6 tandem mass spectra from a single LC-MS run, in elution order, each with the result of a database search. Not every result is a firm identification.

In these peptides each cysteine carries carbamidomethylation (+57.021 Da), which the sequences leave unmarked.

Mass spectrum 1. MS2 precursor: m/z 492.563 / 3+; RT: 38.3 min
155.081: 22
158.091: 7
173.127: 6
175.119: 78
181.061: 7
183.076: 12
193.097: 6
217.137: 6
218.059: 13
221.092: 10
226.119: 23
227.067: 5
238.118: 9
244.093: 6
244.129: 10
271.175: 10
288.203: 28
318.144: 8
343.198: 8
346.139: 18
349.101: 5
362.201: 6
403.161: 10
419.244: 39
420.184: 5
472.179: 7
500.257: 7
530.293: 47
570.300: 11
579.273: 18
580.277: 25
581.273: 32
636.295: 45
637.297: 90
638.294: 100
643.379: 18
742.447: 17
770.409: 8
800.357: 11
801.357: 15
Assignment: EDQDAFSLASHQK
Certainty: 60%
Peaks accounted for: 227.067: b(2)-H2O, 570.300: y(5), 770.409: y(7)

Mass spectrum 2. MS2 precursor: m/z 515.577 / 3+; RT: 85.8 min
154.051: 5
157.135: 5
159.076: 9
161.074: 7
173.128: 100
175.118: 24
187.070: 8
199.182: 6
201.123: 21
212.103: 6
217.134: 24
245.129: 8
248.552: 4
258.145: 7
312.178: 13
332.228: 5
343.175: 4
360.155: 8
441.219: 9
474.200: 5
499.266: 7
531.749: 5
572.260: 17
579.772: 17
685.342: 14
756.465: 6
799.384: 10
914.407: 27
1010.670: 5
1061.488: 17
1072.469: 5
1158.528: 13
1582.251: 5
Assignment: SLGEPFDNLMEHR
Certainty: 99%
Calculated monoisotopic mass: 1543.7089 Da | Bond coverage: 11 of 12
Peaks accounted for: 159.076: int. GE-CO, 173.128: a(2), 175.118: y(1), 187.070: int. GE, 201.123: b(2), 217.134: int. PF-CO, 245.129: int. PF, 258.145: b(3), 312.178: y(2), 343.175: y(5)++, 360.155: int. PFD, 441.219: y(3), 474.200: int. PFDN, 572.260: y(4), 579.772: y(9)++, 685.342: y(5), 799.384: y(6), 914.407: y(7), 1061.488: y(8), 1158.528: y(9)

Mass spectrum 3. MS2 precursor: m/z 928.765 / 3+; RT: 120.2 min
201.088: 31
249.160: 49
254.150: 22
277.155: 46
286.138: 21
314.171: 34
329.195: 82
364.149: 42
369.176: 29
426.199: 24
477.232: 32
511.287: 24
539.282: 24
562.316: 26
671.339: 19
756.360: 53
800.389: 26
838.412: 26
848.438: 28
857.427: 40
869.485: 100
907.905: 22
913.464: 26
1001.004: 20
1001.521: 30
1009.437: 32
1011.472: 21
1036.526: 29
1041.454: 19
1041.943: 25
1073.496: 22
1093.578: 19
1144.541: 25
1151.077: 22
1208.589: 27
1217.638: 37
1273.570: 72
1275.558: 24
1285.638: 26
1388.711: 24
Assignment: IYAELIGFGMSGDAFHM(ox)TAPNTDGPR
Certainty: 50%
Also possible: IYAELIGFGM(ox)SGDAFHMTAPNTDGPR - 10%
Peaks accounted for (best match): 249.160: a(2), 277.155: b(2), 314.171: int. AEL, 329.195: y(3), 364.149: int. YAE, 477.232: b(4), 756.360: y(7), 1041.454: y(20)++

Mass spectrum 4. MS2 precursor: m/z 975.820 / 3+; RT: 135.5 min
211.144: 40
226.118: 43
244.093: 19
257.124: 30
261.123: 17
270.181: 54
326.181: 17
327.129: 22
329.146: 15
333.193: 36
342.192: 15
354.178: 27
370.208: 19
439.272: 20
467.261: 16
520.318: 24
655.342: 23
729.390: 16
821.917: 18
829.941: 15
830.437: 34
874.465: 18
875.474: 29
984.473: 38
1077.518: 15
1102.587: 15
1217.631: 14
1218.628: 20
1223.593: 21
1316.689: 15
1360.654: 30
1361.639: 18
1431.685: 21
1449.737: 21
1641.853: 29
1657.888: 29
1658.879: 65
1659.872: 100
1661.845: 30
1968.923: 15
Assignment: GVILDQFANPDNPLAHYETTGPEIWK
Certainty: 90%
Calculated monoisotopic mass: 2924.4345 Da | Bond coverage: 9 of 25
Peaks accounted for: 270.181: b(3), 327.129: int. NPD, 333.193: y(2), 655.342: y(5)-NH3, 729.390: y(6), 830.437: y(7), 984.473: y(17)++, 1223.593: y(10), 1360.654: y(11), 1431.685: y(12), 1641.853: y(14)

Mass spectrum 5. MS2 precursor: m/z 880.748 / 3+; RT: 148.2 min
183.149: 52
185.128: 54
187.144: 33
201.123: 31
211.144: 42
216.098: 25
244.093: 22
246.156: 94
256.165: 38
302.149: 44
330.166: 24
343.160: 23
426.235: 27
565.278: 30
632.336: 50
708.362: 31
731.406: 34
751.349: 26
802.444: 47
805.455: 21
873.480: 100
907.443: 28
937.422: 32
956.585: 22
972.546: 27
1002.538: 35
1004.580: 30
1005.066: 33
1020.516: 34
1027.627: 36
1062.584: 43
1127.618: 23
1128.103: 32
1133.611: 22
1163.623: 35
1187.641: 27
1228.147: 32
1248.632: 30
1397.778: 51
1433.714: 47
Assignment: ENVIFTNVALTDDGDVWWEGMTK
Certainty: 60%
Peaks accounted for: 216.098: a(2), 244.093: b(2), 343.160: b(3), 751.349: y(6), 937.422: y(7)

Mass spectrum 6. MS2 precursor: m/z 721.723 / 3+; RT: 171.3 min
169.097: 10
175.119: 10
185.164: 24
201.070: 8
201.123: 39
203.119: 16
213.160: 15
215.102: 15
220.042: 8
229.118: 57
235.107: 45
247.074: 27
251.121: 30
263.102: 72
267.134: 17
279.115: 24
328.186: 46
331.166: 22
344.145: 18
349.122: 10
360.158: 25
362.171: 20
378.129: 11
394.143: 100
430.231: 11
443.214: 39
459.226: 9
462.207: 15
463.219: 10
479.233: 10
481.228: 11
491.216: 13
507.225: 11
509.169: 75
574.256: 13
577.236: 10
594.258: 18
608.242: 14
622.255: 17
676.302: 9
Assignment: IDYTDVGTLESVLQIVELR
Certainty: 60%
Peaks accounted for: 175.119: y(1), 201.123: a(2), 229.118: b(2)

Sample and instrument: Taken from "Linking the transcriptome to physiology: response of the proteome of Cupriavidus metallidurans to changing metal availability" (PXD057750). The sample derives from Cupriavidus metallidurans CH34. Recorded for this sample: medium: Tris-buffered mineral salt medium with sodium gluconate. Digestion of the proteins employed trypsin. The instrument in this experiment was Orbitrap Exploris 480; ions were fragmented by HCD.